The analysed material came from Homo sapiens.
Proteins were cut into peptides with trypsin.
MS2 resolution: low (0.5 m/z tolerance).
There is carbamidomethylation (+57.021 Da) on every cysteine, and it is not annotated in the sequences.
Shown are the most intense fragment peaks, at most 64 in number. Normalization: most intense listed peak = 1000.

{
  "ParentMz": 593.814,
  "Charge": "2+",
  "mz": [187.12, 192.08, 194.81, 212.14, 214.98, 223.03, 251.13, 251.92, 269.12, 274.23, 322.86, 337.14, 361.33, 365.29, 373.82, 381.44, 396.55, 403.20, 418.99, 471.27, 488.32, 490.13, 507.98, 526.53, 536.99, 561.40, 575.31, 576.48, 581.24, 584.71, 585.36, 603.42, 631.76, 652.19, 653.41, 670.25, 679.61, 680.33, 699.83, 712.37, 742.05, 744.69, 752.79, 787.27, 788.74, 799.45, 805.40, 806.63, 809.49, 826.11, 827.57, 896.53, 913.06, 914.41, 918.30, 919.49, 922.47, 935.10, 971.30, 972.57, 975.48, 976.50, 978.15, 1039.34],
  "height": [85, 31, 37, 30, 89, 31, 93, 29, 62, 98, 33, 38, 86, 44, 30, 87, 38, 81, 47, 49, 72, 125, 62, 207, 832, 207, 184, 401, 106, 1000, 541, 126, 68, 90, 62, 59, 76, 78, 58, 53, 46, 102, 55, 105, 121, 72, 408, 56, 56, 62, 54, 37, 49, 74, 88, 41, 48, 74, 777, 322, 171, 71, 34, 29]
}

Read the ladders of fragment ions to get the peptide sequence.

From precursor m/z 593.814 and charge 2+, the neutral mass comes to 1185.613 Da.

y series, reading in from the C-terminus, initial value water plus a proton (19.018):
y2 274.23: +255.21 = a gap (could be R + V, in either order)
y3 361.33: +87.10 = S
y4 490.13: +128.80 = E
y5 603.42: +113.29 = L/I
y? 805.40: +201.98 = a gap (could be A + M, or D + S, or T + T, in either order)
y? 918.30: +112.90 = L/I
y? 975.48: +57.18 = G
Spacing between the final y ion and MH+: 211.14 = a gap (could be N + P, in either order)

Beginning at a proton (1.007), read the b ions from the N-terminus:
b2 212.14: +211.13 = a gap (could be N + P, in either order)
b3 269.12: +56.98 = G

Sequence with mass gaps: [211.13]GL[201.98]LES[255.21]. L stands for leucine or isoleucine, which have the same mass.

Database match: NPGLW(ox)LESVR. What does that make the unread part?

- NP: calculated 211.096, observed 211.13
- W(ox): calculated 202.074, observed 201.98
- VR: calculated 255.170, observed 255.21
Whole peptide: calculated 1185.614 Da, measured 1185.613.

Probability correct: 0.90
Interpreted peaks:
b2 212.14
b3-H2O 251.13
b3 269.12
y2 274.23
y3 361.33
b4-NH3 365.29
y6++ 403.20
y8++ 488.32
y4 490.13
y9++ 536.99
precursor-H2O++ 584.71
y5 603.42
b6-NH3 680.33
y6 805.40
b7-NH3 809.49
b8-NH3 896.53
y7 918.30
y7 isotope 919.49
y8 975.48
y8 isotope 976.50